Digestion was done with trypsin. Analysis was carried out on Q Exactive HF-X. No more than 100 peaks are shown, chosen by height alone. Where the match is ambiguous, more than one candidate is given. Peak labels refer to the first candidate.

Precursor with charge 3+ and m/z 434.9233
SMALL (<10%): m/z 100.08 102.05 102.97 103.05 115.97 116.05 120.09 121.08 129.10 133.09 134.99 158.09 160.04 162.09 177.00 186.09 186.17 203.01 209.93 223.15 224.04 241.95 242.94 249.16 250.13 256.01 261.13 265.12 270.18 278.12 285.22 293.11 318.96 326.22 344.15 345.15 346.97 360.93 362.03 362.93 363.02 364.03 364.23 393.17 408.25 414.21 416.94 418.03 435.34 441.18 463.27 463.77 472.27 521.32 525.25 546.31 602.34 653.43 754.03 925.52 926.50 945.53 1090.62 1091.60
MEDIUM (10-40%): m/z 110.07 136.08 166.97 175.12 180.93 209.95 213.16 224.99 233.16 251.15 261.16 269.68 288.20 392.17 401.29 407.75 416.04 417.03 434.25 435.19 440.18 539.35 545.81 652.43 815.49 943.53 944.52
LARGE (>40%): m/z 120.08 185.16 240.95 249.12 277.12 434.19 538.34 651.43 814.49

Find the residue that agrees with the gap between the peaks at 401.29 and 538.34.
A gap of 137.05 fits histidine (H), residue mass 137.06.

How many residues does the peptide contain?
Residues: 10.

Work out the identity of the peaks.
175.12 y1, 288.20 y2, 401.29 y3, 538.34 y4, 269.68 y4²⁺, 651.43 y5, 326.22 y5²⁺, 814.49 y6, 407.75 y6²⁺, 943.53 y7, 472.27 y7²⁺, 545.81 y8²⁺, 213.16 b2, 158.09 y1-NH3, 521.32 y4-NH3, 261.16 y4-NH3²⁺, 925.52 y7-H2O, 926.50 y7-NH3, 463.27 y7-H2O²⁺, 185.16 a2, 223.15 int. LH-CO, 249.12 int. FE-CO, 251.15 int. LH, 265.12 int. EY-CO, 277.12 int. FE, 293.11 int. EY, 364.23 int. LHL, 414.21 int. YLH, 440.18 int. FEY, 102.05 imm(E), 110.07 imm(H), 120.08 imm(F), 136.08 imm(Y), 121.08 imm(F) iso1, 186.17 a2 iso1, 250.13 int. FE-CO iso1, 270.18 y4²⁺ iso1, 278.12 int. FE iso1, 408.25 y6²⁺ iso1, 441.18 int. FEY iso1, 463.77 y7-H2O²⁺ iso1, 539.35 y4 iso1, 546.31 y8²⁺ iso1, 652.43 y5 iso1, 653.43 y5 iso2, 815.49 y6 iso1

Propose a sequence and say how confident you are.
1. VLFEYLHLLR (99%)

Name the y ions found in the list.
y1, y2, y3, y4, y5, y6, y7 and y8.

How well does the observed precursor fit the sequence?
Since the calculated m/z is 434.9238, the error works out to -1.2 ppm.

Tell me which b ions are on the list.
b2.